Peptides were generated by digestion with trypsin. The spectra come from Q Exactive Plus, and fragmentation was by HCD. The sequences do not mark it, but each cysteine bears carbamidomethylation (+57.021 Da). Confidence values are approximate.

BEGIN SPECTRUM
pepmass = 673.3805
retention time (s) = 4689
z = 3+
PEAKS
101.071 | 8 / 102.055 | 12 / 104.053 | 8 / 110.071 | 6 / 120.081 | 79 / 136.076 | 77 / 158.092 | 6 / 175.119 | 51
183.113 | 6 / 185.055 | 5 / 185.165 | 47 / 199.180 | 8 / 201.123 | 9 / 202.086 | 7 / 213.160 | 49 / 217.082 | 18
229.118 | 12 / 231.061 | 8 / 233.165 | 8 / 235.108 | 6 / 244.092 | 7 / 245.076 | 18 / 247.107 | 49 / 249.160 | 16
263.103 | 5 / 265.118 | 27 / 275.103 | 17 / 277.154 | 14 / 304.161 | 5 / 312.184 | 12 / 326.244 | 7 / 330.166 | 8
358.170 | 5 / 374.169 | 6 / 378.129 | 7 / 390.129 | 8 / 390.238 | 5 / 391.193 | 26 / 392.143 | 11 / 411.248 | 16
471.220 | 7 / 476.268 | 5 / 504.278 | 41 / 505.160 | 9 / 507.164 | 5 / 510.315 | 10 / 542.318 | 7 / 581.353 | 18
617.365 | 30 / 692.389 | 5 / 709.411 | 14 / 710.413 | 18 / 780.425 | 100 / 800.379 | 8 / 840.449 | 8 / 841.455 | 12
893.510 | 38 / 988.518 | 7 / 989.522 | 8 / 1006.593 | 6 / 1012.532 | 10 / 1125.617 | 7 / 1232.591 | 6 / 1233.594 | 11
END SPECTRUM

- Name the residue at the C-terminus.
  Arginine, written R.

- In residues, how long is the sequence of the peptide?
  17 amino acid residues.

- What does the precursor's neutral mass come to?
  That works out to 2017.120 Da: (m/z − 1.00728) × 3.

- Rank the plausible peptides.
  VLISELDQNLIYLLSER
How sure: almost certain, 99%

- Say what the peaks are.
  imm Q	101.071
imm E	102.055
imm Y	136.076
y1-NH3	158.092
y1	175.119
int. IS-H2O	183.113
a2	185.165
int. IS	201.123
b2	213.160
int. SE	217.082
int. LD	229.118
int. DQ	244.092
int. IY-CO	249.160
int. IY	277.154
y2	304.161
b3	326.244
int. ISE	330.166
y3-NH3	374.169
int. LIY	390.238
y3	391.193
int. LDQN	471.220
y4	504.278
b5	542.318
y5	617.365
y6	780.425
y7	893.510
y8	1006.593
b9	1012.532
b10	1125.617

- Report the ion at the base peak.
  Peak m/z 780.425 -> y6: the last 6 residues (YLLSER), charge 1+.

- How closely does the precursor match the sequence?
  Compared with the calculated m/z (673.3771), the error amounts to +5.0 ppm.

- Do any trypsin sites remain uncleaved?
  Zero.